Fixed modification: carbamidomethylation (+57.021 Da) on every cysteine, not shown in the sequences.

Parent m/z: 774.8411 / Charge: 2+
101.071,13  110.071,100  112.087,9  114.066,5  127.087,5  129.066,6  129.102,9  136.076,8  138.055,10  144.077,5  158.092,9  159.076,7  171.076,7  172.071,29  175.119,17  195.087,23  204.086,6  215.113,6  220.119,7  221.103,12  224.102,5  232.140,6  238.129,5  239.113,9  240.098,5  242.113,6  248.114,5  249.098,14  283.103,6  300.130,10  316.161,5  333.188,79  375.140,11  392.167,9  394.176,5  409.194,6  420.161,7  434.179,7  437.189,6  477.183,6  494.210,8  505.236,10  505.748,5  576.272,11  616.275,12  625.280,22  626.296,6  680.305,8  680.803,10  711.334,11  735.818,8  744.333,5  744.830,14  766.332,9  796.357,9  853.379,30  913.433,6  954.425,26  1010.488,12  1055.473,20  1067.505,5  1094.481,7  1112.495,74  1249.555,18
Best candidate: [+43.0058]-QQHGTTGGYAGDTGR (0.85)
Chemical formula: C61H93N23O25 | Intensity explained: 75% | Bond coverage: 12 of 14 | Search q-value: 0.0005 | Measured neutral mass: 1547.668 Da | Stretches of unproven order: G8-Y9, G11-D12
Fragment assignments:
110.071 → imm(H)
333.188 → y3
1112.495 → y12
853.379 → y9
172.071 → b1
954.425 → y10
195.087 → int. HG
625.280 → y13 2+
1055.473 → y11
1249.555 → y13
175.119 → y1
101.071 → imm(Q)
616.275 → y13-H2O 2+
576.272 → y6
680.803 → y14-NH3 2+
505.236 → y5
300.130 → b2
796.357 → y8
158.092 → y1-NH3
112.087 → imm(R-NH3)
766.332 → precursor-NH3 2+
680.305 → y14-H2O 2+
136.076 → imm(Y)
494.210 → b4
1094.481 → y12-H2O
159.076 → int. GT
420.161 → b3-NH3
437.189 → b3
215.113 → y2-NH3
409.194 → a3
129.066 → int. AG
283.103 → b2-NH3
232.140 → y2
477.183 → b4-NH3
316.161 → y3-NH3
144.077 → a1

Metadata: The proteins underwent trypsin digestion.